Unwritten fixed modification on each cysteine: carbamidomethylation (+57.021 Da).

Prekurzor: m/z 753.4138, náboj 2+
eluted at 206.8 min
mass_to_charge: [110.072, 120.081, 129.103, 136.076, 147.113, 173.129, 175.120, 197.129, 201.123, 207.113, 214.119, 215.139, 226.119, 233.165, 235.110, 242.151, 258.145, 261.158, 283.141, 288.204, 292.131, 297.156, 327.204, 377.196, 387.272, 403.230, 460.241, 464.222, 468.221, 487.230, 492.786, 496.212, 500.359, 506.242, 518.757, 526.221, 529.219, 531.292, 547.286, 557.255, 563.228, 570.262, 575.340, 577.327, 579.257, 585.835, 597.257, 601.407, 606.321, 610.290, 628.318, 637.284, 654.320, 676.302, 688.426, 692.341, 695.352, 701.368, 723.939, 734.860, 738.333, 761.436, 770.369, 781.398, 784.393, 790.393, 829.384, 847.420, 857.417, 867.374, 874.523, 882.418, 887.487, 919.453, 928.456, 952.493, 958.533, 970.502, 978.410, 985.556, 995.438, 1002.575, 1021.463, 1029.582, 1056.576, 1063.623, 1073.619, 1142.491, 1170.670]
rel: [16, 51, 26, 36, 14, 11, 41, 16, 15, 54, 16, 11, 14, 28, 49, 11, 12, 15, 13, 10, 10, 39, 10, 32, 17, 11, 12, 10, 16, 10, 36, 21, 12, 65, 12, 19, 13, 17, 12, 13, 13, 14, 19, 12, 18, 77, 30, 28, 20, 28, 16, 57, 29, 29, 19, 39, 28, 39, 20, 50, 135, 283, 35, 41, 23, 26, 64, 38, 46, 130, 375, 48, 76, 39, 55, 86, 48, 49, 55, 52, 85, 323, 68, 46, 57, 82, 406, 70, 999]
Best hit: SFTPAQICTLVLR
Certainty: very strong, 99%
Next best: n/a
Error: +3.9 ppm | Source protein: DNA-directed RNA polymerase subunit (BN1205_104680, V4YU85) | Organism: Toxoplasma gondii
What each peak is: 175.120 is y1 | 288.204 is y2 | 387.272 is y3 | 500.359 is y4 | 601.407 is y5 | 761.436 is y6 | 874.523 is y7 | 1002.575 is y8 | 1073.619 is y9 | 1170.670 is y10 | 585.835 is y10(2+) | 235.110 is b2 | 985.556 is y8-NH3 | 492.786 is y8-H2O(2+) | 577.327 is y10-NH3(2+) | 207.113 is a2 | 197.129 is internal TL-H2O | 215.139 is internal TL | 242.151 is internal QI | 297.156 is internal PAQ | 120.081 is Imm-F

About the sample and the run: Organisms in this study: Homo sapiens and Toxoplasma gondii RH. The sample: strain: RH AP2XII-1 mAID / AP2XI-2 mAID; material: infected human foreskin fibroblast cells; genotype: AP2XII-1 and AP2XI-2 conditional double knockdown (auxin-inducible degron); treatment: indole-3-acetic acid (AP2 depletion); time: 48 h; medium: DMEM with 10% fetal bovine serum. Digested with trypsin. Data were collected on Q Exactive HF.